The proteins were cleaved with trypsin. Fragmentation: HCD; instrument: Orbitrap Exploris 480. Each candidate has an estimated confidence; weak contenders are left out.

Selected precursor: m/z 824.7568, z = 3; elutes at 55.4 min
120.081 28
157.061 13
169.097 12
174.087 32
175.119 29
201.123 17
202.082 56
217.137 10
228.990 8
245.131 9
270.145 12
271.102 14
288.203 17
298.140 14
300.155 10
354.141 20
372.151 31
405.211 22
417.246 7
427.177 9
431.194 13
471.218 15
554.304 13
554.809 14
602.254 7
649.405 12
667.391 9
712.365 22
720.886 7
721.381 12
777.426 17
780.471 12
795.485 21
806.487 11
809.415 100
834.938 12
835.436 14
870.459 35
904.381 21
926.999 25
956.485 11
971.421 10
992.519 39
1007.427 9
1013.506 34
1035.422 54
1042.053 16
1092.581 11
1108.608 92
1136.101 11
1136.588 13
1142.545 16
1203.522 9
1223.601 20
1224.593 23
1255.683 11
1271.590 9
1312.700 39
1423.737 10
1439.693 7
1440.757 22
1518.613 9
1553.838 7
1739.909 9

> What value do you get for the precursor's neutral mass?
2471.249 Da = 3 × (m/z − 1.00728).

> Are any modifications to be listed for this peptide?
Negative.

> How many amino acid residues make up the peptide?
A total of 22 residues.

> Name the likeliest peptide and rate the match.
#1 NSSTVMIADIQGFPTDKLHEIR: 99%

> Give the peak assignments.
175.119 y1, 288.203 y2, 417.246 y3, 554.304 y4, 667.391 y5, 795.485 y6, 1108.608 y9, 554.809 y9^2, 1255.683 y10, 1312.700 y11, 1440.757 y12, 720.886 y12^2, 1553.838 y13, 777.426 y13^2, 834.938 y14^2, 1739.909 y15, 870.459 y15^2, 926.999 y16^2, 992.519 y17^2, 1042.053 y18^2, 1092.581 y19^2, 1136.101 y20^2, 202.082 b2, 1423.737 y12-17, 712.365 y12-17^2, 271.102 b3-18, 372.151 b4-18, 471.218 b5-18, 602.254 b6-18, 1142.545 b11-18, 174.087 a2, 201.123 internal-TV, 217.137 internal-MI-28, 245.131 internal-MI, 300.155 internal-IAD, 431.194 internal-MIAD, 120.081 imm. F, 721.381 y12^2 13C, 835.436 y14^2 13C

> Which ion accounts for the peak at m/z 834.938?
The peak at m/z 834.938 belongs to y14^2, i.e. the last 14 residues (DIQGFPTDKLHEIR), charge 2+.

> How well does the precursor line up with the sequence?
Error in ppm: +0.3 (calculated m/z 824.7566).

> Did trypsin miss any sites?
Missed cleavage count: 1; located after K17.

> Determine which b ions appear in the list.
b2.